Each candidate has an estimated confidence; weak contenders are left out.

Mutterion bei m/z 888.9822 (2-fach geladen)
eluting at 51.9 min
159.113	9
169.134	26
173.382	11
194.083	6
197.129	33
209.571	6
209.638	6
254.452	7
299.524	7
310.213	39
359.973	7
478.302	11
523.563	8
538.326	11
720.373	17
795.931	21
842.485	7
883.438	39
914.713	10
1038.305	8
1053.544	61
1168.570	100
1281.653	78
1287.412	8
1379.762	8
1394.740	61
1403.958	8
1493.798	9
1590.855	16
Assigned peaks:
  720.373 y6
  883.438 y7 +Y
  1053.544 y9 +GL
  1168.570 y10 +D
  1281.653 y11 +I
  1394.740 y12 +L
  1493.798 y13 +V
  1590.855 y14 +P
  795.931 y14²⁺
  478.302 b5-H2O
  159.113 a2
  169.134 VP-CO internal
  197.129 VP internal
  310.213 PVL internal
  538.326 PVLID internal
Putative peptide: SVPVLIDGLYVMSLDR 0.99
PTMs: none | Molecular formula: C80H133N19O24S | Calculated monoisotopic mass: 1775.9492 Da | Matched intensity: 83% | Cleavages seen: 8 of 15 | Protein match: Cytochrome c oxidase subunit 1 (ctaD2, A0A0D8FS82) | Taxon: Ferrimicrobium acidiphilum | Stretches of unproven order: S1-V2, G8-L9, V11-R16

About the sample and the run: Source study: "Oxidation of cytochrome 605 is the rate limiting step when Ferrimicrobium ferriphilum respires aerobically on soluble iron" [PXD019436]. Sample species: Ferrimicrobium acidiphilum DSM 19497. Experimental condition: strain: DSM 19497; material: cells. The enzyme used for digestion was trypsin. These are HCD spectra acquired on Orbitrap Fusion.